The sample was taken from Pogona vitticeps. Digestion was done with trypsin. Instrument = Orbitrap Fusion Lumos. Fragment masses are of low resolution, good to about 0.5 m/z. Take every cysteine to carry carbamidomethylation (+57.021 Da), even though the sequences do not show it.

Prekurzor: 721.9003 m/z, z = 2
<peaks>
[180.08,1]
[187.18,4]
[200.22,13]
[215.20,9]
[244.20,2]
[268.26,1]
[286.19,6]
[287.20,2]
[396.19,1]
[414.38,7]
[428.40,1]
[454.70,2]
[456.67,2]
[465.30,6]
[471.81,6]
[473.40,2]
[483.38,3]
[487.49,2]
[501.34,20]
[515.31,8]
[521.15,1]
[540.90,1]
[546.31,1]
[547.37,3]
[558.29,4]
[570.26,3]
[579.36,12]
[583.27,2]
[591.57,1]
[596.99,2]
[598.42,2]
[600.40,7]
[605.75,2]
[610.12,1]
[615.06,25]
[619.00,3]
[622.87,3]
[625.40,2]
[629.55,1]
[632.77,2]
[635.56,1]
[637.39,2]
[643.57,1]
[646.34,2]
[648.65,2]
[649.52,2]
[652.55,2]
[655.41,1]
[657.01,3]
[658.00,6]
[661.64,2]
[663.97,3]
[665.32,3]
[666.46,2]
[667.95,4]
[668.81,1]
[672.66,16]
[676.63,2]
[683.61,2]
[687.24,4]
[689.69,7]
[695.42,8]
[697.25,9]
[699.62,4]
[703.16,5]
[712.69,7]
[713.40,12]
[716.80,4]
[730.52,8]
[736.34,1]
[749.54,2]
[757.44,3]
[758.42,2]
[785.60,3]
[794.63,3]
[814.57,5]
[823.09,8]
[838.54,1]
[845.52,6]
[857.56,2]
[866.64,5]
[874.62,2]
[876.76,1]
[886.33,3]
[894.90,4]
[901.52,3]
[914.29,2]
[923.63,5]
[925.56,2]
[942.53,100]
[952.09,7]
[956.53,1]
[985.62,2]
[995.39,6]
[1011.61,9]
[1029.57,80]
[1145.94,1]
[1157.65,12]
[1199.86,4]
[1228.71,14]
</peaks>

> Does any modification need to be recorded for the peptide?
No modifications to list.

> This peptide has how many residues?
The peptide has 14 residues.

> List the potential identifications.
TLAKSPSAEASRPK
Conf.: very high, 99%

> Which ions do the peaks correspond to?
187.18 (a2), 215.20 (b2), 244.20 (y2), 286.19 (b3), 414.38 (b4), 471.81 (y9^2+), 473.40 (a5), 483.38 (b5-H2O), 501.34 (b5), 515.31 (y10^2+), 558.29 (y5), 579.36 (y11^2+), 598.42 (b6), 615.06 (y12^2+), 845.52 (y8), 925.56 (y9-NH3), 942.53 (y9), 1011.61 (y10-H2O), 1029.57 (y10), 1157.65 (y11), 1228.71 (y12)

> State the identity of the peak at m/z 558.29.
It is y5 at m/z 558.29: the last 5 residues (ASRPK), charge 1+.

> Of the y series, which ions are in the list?
y2, y5, y8, y9, y10, y11 and y12.